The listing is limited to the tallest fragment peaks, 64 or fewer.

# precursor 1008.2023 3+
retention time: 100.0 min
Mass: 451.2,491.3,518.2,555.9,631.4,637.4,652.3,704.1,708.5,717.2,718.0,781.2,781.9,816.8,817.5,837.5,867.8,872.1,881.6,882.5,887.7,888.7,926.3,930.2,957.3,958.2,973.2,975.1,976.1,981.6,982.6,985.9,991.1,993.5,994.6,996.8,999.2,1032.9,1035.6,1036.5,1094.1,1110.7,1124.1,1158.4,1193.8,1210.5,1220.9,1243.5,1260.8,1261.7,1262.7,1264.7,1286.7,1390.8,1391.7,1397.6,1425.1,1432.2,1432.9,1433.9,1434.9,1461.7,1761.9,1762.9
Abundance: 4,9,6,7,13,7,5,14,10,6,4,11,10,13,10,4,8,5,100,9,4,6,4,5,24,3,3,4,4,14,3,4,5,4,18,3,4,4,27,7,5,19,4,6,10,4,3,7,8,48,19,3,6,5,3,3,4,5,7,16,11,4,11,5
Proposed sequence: [TMTpro]-K[TMTpro]EDEPPEQAEPEPTEAWK[TMTpro]
How sure: 99%
Mods: a TMTpro tag on the N-terminus, a TMTpro tag on K1 and a TMTpro tag on K18
Molecular formula: C116[13C]21H211N25[15N]6O44
Precursor mass error: +3.2 ppm
Intensity explained: 69%
Bond coverage: 12 of 17
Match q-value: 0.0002
From protein: Protein 4.1 (EPB41, P11171)
Protein positions: 598-615
Stretches of unproven order: K1-D3, P5-E7, P13-T14
Ion assignments: 451.2 is y1; 637.4 is y2; 708.5 is y3; 837.5 is y4; 1035.6 is y6; 1261.7 is y8; 631.4 is y8²⁺; 1390.8 is y9; 1461.7 is y10; 957.3 is y14²⁺; 981.6 is b3; 491.3 is b3²⁺; 1110.7 is b4; 555.9 is b4²⁺; 1433.9 is b7; 781.9 is b8²⁺; 816.8 is b9²⁺; 1761.9 is b10; 881.6 is b10²⁺; 930.2 is b11²⁺; 994.6 is b12²⁺; 1193.8 is b16²⁺; 982.6 is b3+i; 1036.5 is y6+i; 1262.7 is y8+i; 1391.7 is y9+i; 1434.9 is b7+i; 1762.9 is b10+i

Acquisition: The sample analysed here came from Homo sapiens. The sample: strain: HEK293A; material: cells; extract: streptavidin pulldown of biotinylated proteins; multiplexed conditions: Galphaq(Q209L)-TurboID, Galphaq(wild type)-TurboID, TurboID-CaaX control. Proteins were subjected to digestion with trypsin. MS/MS on Orbitrap Fusion, fragmentation by CID. Fragment m/z values are accurate only to about 0.5.